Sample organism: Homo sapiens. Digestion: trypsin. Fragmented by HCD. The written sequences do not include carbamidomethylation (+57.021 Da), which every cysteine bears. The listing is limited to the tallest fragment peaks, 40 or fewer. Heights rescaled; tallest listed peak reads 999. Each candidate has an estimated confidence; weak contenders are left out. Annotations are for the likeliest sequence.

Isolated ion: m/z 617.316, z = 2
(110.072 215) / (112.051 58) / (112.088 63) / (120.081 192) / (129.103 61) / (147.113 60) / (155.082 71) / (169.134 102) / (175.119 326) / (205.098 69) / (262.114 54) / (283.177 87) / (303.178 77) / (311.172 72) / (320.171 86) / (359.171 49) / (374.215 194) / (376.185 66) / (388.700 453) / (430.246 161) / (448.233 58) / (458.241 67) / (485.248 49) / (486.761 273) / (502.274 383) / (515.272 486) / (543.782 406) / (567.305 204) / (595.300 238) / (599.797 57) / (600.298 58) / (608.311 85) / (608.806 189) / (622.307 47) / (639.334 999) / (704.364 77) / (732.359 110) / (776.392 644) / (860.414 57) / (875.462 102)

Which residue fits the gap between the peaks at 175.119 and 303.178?
The residue matching the gap of 128.059 is glutamine (Q), residue mass 128.059.

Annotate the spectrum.
y1 +R 175.119; y2 +Q 303.178; y3 +A 374.215; y4 +Q 502.274; y5 +H 639.334; y5 2+ 320.171; y6 +H 776.392; y6 2+ 388.700; y7 +V 875.462; y8 2+ +P 486.761; y9 2+ +G 515.272; y10 2+ +G 543.782; b2 +FG 205.098; b4 +GP 359.171; b5 +V 458.241; b6 +H 595.300; b7 +H 732.359; b8 +Q 860.414; y4-NH3 485.248; y5-NH3 622.307; a5 430.246; a6 567.305; a7 704.364; parent-H2O 2+ 608.311; parent-NH3 2+ 608.806; int. GP 155.082; int. GGPV 311.172; immonium H 110.072; immonium R-NH3 112.088; immonium F 120.081

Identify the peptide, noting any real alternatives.
FGGPVHHQAQR
Conf.: 0.99
Lower-ranked matches: n/a

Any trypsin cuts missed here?
Zero missed sites.

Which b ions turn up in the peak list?
b2, b4, b5, b6, b7 and b8.

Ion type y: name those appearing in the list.
y1, y2, y3, y4, y5, y6, y7, y8, y9 and y10.

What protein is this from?
ELAV-like protein 1 (ELAVL1, Q15717), residues 207 to 217.